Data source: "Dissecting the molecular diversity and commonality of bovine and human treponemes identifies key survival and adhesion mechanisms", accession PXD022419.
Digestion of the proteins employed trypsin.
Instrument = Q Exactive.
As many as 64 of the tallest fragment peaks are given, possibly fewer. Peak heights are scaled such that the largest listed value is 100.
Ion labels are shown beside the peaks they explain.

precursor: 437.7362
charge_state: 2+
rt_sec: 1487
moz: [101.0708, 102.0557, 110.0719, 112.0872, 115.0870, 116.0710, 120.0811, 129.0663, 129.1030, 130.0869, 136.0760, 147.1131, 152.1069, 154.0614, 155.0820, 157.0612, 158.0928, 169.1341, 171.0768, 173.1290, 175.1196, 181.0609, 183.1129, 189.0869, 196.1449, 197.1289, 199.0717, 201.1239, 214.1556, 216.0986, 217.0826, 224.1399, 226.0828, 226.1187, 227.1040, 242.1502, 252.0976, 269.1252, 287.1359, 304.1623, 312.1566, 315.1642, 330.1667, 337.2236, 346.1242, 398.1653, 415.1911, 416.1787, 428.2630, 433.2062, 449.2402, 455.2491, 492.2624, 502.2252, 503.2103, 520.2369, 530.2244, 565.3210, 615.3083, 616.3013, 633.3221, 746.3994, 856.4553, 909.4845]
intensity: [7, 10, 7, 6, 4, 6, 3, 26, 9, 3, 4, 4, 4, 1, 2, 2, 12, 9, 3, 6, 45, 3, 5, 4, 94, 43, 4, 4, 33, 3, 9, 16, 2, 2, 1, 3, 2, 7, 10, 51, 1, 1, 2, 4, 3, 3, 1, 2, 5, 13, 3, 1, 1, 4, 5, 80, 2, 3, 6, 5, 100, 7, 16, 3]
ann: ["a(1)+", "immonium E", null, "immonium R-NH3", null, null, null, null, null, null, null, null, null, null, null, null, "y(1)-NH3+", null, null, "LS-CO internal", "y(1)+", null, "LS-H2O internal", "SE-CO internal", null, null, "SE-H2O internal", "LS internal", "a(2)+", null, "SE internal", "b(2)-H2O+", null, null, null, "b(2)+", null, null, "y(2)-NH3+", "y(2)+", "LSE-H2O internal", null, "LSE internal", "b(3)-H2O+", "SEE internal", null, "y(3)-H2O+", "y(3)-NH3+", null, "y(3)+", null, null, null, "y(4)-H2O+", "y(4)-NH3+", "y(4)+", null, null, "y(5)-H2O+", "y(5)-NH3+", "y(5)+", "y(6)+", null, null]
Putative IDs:
1. QILSEER [99%]
Calculated mass: 873.4556 Da; Error: +2.6 ppm; Intensity explained: 62%; Bonds covered: 6 of 6; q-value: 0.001; Measured neutral mass: 873.458 Da; Order taken from the database: none